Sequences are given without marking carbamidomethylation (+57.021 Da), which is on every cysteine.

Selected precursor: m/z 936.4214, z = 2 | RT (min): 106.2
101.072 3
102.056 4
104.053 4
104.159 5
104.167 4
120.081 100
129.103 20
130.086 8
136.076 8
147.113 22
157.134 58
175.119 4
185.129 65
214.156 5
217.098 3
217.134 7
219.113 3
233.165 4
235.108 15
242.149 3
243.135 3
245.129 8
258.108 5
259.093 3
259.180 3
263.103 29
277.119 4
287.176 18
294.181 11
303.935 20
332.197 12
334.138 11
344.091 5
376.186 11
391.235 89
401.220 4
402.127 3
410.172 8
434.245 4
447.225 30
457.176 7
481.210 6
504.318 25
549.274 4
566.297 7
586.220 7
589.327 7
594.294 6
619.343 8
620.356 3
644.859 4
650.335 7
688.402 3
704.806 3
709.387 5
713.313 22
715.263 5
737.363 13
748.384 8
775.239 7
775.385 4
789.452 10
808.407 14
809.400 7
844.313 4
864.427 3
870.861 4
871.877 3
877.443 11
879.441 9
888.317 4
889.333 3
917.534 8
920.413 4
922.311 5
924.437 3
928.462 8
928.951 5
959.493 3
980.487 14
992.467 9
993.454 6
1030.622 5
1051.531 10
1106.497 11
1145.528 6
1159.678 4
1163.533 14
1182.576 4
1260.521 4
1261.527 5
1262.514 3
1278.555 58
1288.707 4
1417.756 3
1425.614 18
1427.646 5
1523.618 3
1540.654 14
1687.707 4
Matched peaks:
imm E 102.056
imm F 120.081
y1-H2O 129.103
y1-NH3 130.086
y1 147.113
a2 157.134
b2 185.129
int. PF-CO 217.134
int. FD-CO 235.108
int. PF 245.129
int. EE 259.093
int. FD 263.103
y2 294.181
b3 332.197
int. LFD 376.186
y3 391.235
int. N[Deamidated]GND 402.127
int. FDF 410.172
b4 447.225
y4 504.318
a5 566.297
b5 594.294
y5 619.343
y12-NH3++ 704.806
y12++ 713.313
y6 748.384
y7 877.443
y8 992.467
y9 1106.497
y10-H2O 1145.528
y10 1163.533
y11-H2O 1260.521
y11-NH3 1261.527
y11 1278.555
y12 1425.614
y13-NH3 1523.618
y13 1540.654
y14 1687.707
Sequence: ALFDFN[Deamidated]GNDEEDLPFK, 99%
Modifications: deamidation on N6
Chemical formula: C85H118N18O30
Calculated monoisotopic mass: 1870.8261 Da
Share of listed intensity explained: 67%
Cleavages seen: 14 of 15
Protein: Adapter molecule crk (Crk, Q64010)
Location: 139-154

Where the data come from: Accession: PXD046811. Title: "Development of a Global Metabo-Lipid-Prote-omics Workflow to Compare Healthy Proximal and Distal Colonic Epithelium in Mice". The origin of the sample is Mus musculus. Sample conditions: genotype: wild type; health: healthy. Peptides were generated by digestion with trypsin. The fragmentation method was HCD, and the measurements were made on Q Exactive HF-X.